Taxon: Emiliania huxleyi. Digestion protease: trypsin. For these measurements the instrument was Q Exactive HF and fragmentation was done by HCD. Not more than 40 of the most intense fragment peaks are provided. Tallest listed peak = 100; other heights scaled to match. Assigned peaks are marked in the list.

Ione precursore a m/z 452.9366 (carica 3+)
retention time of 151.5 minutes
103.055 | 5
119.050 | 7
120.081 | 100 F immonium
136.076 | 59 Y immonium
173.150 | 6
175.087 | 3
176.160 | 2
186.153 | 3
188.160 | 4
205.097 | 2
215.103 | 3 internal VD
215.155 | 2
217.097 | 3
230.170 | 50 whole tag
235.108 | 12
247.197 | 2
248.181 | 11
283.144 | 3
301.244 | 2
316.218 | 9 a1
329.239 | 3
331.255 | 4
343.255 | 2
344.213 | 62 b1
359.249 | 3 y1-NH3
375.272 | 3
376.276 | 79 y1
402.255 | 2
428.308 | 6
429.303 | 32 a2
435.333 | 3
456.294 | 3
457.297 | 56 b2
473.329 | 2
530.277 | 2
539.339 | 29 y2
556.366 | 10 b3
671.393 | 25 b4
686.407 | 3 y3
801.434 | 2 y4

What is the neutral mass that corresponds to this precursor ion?
1355.788 Da, the result of (m/z minus 1.00728) times 3.

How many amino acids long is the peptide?
Residues: 7.

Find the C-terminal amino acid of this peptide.
The residue is lysine (K).

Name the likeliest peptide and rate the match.
(tmt)-NIVDFYK(tmt), probability 99%